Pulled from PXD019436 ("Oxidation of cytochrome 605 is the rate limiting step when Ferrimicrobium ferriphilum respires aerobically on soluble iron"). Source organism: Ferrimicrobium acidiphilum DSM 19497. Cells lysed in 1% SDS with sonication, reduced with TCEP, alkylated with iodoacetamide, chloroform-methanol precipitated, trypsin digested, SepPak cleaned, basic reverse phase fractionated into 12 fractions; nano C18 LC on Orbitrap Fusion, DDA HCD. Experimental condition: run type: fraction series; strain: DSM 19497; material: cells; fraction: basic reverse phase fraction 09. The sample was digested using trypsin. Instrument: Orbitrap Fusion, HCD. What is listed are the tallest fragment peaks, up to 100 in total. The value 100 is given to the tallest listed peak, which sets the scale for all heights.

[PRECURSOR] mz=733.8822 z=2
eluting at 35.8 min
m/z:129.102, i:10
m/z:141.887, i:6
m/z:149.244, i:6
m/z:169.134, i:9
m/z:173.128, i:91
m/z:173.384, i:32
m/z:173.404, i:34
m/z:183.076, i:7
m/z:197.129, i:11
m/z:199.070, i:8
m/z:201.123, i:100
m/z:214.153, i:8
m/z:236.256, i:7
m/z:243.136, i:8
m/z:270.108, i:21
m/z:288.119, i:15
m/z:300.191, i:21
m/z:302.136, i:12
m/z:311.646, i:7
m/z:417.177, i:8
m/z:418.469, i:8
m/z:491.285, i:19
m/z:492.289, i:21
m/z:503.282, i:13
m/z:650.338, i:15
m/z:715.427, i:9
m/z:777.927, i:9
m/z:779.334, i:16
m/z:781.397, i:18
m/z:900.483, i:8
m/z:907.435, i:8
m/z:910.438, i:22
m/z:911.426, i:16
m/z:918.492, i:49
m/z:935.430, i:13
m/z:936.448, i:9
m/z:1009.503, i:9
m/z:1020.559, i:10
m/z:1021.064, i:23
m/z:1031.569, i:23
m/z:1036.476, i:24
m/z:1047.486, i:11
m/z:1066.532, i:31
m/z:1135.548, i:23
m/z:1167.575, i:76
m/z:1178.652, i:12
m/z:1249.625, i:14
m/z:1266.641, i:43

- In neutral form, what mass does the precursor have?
  1465.750 Da. Working: subtract the proton mass 1.00728 from the m/z, then multiply by 2.

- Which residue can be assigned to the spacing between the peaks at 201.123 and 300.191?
  The spacing of 99.068 matches valine (V), whose residue mass is 99.068.

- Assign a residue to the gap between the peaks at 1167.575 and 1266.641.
  Gap: 99.066 | Match: valine (V) | Residue mass: 99.068

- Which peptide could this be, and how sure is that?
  {"TVVTGVEMFNKEL": "secure"}

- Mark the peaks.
  173.128 a(2), 201.123 b(2), 243.136 y(2)-H2O, 300.191 b(3), 503.282 y(4), 781.397 y(6), 910.438 y(7), 1009.503 y(8), 1066.532 y(9), 1167.575 y(10), 1249.625 y(11)-NH3, 1266.641 y(11)

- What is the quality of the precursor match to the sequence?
  Error +0.8 ppm vs. calculated m/z 733.8816.

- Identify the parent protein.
  Elongation factor Tu (tuf, A0A0D8FWX0), residues 255 to 267.